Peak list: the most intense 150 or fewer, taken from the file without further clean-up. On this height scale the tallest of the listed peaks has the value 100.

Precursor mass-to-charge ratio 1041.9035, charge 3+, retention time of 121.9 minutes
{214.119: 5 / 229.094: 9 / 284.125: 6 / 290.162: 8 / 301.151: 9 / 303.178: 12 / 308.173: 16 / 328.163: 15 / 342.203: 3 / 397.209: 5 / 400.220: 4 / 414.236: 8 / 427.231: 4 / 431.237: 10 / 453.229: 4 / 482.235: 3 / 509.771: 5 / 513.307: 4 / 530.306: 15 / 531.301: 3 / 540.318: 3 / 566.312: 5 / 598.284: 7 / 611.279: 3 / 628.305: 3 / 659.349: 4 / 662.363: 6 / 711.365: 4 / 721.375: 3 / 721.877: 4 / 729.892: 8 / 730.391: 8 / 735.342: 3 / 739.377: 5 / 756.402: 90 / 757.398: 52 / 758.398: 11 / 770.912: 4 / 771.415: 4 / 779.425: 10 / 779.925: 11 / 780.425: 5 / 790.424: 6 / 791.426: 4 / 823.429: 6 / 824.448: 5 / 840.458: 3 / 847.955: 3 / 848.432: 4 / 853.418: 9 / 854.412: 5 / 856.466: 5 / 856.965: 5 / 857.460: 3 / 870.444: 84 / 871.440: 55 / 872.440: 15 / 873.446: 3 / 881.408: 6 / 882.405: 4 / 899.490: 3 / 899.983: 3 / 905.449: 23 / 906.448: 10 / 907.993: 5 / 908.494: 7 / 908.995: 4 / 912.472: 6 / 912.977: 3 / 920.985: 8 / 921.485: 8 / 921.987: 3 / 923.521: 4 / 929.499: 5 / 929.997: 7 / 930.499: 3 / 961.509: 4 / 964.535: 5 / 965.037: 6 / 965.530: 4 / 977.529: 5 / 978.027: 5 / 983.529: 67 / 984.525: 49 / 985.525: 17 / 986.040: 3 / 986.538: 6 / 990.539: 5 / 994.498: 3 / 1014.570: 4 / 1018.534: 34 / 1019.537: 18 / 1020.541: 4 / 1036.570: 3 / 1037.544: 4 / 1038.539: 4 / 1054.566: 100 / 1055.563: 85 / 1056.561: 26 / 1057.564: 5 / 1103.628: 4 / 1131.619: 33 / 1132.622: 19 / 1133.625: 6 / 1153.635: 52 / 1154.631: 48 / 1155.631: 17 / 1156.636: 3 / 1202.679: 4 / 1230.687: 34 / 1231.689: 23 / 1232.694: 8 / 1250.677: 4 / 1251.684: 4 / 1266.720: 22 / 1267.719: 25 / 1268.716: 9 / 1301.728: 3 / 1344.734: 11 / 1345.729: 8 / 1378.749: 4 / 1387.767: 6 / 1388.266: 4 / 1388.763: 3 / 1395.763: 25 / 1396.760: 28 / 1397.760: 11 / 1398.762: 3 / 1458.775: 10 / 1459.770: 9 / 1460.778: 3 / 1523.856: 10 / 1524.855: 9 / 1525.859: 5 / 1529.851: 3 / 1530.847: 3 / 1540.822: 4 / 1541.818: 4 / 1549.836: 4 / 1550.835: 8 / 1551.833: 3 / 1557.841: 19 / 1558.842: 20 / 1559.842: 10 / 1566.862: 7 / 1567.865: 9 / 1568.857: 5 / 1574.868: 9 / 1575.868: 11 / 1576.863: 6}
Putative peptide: no confident match

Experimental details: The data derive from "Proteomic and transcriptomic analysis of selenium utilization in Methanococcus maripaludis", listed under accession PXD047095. Sample species: Methanococcus maripaludis. Conditions of this sample: strain: JJ (DSM 2067); genome: CP026606; material: cells; medium: McSe medium. The peptides come from proteins digested with trypsin. The instrument was Q Exactive, and the fragmentation method was HCD.